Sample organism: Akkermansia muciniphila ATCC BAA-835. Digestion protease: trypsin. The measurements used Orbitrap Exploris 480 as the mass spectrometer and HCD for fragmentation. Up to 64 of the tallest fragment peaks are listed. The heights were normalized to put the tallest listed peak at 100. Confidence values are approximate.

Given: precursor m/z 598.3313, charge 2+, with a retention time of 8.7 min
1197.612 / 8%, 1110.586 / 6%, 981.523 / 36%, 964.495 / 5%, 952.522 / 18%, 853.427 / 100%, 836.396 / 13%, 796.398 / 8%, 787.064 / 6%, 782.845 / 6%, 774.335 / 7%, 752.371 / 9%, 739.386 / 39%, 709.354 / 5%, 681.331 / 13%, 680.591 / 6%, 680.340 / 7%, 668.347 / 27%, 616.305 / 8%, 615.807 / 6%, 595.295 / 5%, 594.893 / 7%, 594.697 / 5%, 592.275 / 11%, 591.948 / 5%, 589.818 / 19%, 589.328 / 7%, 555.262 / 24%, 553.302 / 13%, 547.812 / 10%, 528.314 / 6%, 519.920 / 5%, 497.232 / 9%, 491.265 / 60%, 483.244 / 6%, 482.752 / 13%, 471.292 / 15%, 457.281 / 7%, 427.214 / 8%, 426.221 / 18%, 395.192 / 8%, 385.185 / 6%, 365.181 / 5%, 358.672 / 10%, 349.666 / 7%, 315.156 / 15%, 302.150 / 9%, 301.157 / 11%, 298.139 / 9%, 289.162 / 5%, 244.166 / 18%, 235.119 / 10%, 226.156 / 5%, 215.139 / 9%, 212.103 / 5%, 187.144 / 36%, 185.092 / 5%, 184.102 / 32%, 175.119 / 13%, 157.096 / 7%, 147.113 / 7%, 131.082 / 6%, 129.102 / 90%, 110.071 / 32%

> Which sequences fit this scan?
TLKNAIEHNR
Chance of being right: 99%

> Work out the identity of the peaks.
{"y1": 175.119, "y2": 289.162, "y3": 426.221, "y4": 555.262, "y5": 668.347, "y6": 739.386, "y7": 853.427, "y7 2+": 427.214, "y8": 981.523, "y8 2+": 491.265, "y9 2+": 547.812, "b2": 215.139, "b4": 457.281, "b5": 528.314, "y7-NH3": 836.396, "y8-NH3": 964.495, "y8-NH3 2+": 482.752, "a2": 187.144, "precursor-H2O 2+": 589.328, "precursor-NH3 2+": 589.818, "H immonium": 110.071}

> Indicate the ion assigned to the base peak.
Peak at m/z 853.427, assigned y7: the last 7 residues (NAIEHNR), charge 1+.

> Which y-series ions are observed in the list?
y1, y2, y3, y4, y5, y6, y7, y8 and y9.